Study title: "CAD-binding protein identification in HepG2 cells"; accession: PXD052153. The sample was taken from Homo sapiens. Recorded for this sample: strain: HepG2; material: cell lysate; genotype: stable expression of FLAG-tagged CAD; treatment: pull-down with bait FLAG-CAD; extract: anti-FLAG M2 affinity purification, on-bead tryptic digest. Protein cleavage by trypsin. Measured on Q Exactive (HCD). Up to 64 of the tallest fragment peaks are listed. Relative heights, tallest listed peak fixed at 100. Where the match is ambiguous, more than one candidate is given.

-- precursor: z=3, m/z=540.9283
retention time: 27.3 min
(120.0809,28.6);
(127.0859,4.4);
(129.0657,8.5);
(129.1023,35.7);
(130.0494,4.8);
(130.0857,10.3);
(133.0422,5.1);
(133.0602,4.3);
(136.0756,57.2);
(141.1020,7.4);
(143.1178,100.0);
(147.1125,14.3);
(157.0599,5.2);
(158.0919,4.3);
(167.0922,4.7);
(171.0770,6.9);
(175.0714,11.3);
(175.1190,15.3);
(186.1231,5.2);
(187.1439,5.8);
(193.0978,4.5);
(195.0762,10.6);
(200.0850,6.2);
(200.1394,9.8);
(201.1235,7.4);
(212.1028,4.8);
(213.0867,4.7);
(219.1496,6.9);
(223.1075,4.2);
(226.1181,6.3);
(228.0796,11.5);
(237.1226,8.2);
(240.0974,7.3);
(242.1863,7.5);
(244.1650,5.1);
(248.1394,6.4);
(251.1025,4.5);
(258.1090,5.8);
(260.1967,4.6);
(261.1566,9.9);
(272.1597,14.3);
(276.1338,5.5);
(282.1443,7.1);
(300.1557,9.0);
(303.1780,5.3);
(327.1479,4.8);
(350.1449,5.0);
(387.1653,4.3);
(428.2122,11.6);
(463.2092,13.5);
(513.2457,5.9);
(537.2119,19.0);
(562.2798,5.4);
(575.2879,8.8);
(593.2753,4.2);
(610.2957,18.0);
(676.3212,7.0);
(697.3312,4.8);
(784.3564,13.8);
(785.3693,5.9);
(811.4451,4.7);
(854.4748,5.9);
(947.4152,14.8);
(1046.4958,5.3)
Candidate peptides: {"(+57.02)-IEQFVYSSPHDNK": "more likely than not", "IE(+57.02)QFVYSSPHDNK": "less likely"}
Too few site-determining ions to place the modification firmly.
Observed mass: 1619.763 Da
Peak identities for the leading candidate: 120.0809 -> imm. F, 129.1023 -> y1-H2O, 130.0857 -> y1-NH3, 136.0756 -> imm. Y, 143.1178 -> a1, 147.1125 -> y1, 157.0599 -> internal SS-H2O, 175.0714 -> internal SS, 223.1075 -> internal YS-CO, 240.0974 -> internal EQ-H2O, 248.1394 -> internal QF-CO, 251.1025 -> internal YS, 258.1090 -> internal EQ, 261.1566 -> y2, 272.1597 -> a2, 276.1338 -> internal QF, 282.1443 -> b2-H2O, 300.1557 -> b2, 350.1449 -> internal PHD, 428.2122 -> b3, 513.2457 -> y4, 575.2879 -> b4, 593.2753 -> y5-NH3, 610.2957 -> y5, 697.3312 -> y6, 784.3564 -> y7, 947.4152 -> y8, 1046.4958 -> y9